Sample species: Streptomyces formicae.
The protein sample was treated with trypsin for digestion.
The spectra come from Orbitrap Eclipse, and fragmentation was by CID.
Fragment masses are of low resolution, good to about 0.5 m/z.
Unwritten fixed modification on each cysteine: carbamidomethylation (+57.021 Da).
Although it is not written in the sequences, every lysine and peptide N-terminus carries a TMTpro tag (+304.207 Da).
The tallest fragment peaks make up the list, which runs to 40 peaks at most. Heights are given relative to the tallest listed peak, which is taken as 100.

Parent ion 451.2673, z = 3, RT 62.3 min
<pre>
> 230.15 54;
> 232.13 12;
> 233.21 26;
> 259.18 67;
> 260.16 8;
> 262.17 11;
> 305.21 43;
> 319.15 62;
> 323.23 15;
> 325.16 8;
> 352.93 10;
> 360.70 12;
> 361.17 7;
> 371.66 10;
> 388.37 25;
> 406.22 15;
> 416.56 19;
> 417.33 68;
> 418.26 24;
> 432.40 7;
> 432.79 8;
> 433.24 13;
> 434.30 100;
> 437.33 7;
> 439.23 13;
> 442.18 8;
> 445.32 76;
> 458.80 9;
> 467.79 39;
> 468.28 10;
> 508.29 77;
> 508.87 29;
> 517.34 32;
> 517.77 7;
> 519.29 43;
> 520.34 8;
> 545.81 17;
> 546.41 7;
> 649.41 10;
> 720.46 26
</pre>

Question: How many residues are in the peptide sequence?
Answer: Peptide length = 11 residues.

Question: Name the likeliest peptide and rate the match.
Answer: SSLGALTVGSR
Reliability: 0.99
Runners-up: none

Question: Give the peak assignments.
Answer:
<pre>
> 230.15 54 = none;
> 232.13 12 = none;
> 233.21 26 = none;
> 259.18 67 = none;
> 260.16 8 = none;
> 262.17 11 = y2;
> 305.21 43 = none;
> 319.15 62 = y3;
> 323.23 15 = none;
> 325.16 8 = none;
> 352.93 10 = none;
> 360.70 12 = b5++;
> 361.17 7 = none;
> 371.66 10 = none;
> 388.37 25 = none;
> 406.22 15 = none;
> 416.56 19 = none;
> 417.33 68 = b6++;
> 418.26 24 = y4;
> 432.40 7 = none;
> 432.79 8 = none;
> 433.24 13 = none;
> 434.30 100 = none;
> 437.33 7 = y9++;
> 439.23 13 = none;
> 442.18 8 = none;
> 445.32 76 = prec-H2O+++;
> 458.80 9 = b7-H2O++;
> 467.79 39 = b7++;
> 468.28 10 = none;
> 508.29 77 = b8-H2O++;
> 508.87 29 = none;
> 517.34 32 = b8++;
> 517.77 7 = none;
> 519.29 43 = y5;
> 520.34 8 = y5 M+1;
> 545.81 17 = b9++;
> 546.41 7 = none;
> 649.41 10 = b4;
> 720.46 26 = b5
</pre>